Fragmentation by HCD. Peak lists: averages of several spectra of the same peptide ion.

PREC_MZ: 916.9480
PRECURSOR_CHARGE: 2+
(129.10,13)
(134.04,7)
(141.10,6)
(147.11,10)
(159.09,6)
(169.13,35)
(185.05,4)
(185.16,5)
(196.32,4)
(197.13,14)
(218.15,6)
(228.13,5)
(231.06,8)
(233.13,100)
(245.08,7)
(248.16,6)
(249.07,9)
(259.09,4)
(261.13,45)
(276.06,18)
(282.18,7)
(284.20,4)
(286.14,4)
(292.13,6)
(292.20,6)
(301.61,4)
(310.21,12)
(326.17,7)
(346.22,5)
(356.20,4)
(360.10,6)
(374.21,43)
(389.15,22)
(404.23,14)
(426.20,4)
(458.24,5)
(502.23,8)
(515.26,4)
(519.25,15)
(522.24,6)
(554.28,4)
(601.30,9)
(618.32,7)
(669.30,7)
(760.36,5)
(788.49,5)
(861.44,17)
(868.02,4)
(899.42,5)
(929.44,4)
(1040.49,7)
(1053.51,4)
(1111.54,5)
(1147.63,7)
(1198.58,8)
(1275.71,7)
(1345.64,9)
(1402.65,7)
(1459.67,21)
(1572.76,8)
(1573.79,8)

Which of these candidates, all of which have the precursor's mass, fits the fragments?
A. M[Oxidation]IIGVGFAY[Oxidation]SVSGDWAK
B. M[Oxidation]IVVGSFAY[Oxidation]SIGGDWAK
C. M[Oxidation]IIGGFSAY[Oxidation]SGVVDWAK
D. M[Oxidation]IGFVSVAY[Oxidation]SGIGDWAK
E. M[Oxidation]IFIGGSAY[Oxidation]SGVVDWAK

C, which is M[Oxidation]IIGGFSAY[Oxidation]SGVVDWAK.

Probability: 0.99
What each peak is: y1-H2O at 129.10, y1 at 147.11, immonium W at 159.09, b2-CH4SO at 197.13, y2 at 218.15, internal IGG at 228.13, a2 at 233.13, b2 at 261.13, internal IIG at 284.20, internal GFS at 292.13, b3-CH4SO at 310.21, a3 at 346.22, b3-H2O at 356.20, b3 at 374.21, y3 at 404.23, y4-NH3 at 502.23, y4 at 519.25, y5-NH3 at 601.30, y5 at 618.32, y8 at 861.44, y9 at 1040.49, y10 at 1111.54, y11 at 1198.58, y12 at 1345.64, y13 at 1402.65, y14 at 1459.67, y15 at 1572.76, y15 M+1 at 1573.79